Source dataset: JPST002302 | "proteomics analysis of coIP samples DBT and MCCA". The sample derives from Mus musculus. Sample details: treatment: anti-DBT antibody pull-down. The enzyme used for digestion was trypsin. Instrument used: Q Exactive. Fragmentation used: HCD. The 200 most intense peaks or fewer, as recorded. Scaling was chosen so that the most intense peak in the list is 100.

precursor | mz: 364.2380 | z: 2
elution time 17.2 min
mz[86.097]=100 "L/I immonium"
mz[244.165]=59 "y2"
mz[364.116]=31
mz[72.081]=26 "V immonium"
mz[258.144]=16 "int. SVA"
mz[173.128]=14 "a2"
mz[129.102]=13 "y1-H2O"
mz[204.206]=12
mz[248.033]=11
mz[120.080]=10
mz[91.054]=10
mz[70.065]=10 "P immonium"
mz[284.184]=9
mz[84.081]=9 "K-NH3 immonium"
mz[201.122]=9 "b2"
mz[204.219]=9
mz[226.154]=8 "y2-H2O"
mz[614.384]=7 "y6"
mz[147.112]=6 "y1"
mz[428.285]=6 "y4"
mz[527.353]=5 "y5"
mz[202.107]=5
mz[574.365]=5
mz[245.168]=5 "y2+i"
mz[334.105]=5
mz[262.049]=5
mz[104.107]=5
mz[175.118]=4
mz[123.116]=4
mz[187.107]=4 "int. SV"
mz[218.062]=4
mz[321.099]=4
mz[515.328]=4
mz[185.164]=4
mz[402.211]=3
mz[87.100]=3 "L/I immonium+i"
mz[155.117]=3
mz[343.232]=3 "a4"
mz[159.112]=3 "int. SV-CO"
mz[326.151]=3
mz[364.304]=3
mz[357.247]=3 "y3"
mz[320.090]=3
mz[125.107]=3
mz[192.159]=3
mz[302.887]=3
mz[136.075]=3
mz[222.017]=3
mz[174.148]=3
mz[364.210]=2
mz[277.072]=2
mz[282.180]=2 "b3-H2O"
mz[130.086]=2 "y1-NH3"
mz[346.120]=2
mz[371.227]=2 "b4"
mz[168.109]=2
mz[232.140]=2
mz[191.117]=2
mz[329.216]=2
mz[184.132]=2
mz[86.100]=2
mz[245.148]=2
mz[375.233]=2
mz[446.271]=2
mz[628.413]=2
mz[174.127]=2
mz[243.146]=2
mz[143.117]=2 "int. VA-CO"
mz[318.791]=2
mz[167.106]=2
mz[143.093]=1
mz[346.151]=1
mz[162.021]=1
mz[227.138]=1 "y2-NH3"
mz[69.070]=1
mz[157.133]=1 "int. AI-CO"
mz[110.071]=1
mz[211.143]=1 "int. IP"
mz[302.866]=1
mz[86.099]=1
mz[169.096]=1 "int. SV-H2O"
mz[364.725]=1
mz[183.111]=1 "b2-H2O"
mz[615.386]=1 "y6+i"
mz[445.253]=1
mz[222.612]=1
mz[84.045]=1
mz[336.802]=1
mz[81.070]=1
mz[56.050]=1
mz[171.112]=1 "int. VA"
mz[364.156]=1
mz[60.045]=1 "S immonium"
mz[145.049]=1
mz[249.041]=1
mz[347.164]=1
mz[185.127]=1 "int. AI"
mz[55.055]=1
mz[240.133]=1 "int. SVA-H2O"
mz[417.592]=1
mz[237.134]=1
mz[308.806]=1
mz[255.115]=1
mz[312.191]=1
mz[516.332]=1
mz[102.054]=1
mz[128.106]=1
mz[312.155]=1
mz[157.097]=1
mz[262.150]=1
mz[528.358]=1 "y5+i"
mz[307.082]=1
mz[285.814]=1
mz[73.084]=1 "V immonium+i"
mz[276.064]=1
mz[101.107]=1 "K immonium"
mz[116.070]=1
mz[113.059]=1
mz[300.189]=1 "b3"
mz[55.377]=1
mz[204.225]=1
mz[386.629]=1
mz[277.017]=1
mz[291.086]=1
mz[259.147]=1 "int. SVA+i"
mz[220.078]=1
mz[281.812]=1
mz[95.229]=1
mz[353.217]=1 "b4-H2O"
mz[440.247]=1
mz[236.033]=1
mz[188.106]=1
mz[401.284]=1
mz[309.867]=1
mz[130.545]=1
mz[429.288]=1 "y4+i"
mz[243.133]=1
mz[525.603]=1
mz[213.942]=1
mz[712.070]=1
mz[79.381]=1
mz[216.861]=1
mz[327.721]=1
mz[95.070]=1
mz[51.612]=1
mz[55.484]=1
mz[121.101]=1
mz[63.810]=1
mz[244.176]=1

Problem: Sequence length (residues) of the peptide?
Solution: 7 residues long.

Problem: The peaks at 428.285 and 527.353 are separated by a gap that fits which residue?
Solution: The separation is 99.068, consistent with valine (V) at residue mass 99.068.

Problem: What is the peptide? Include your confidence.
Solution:
1. LSVAIPK, 0.99

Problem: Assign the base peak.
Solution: Ion L/I immonium is the peak at m/z 86.097: the immonium ion of leucine or isoleucine.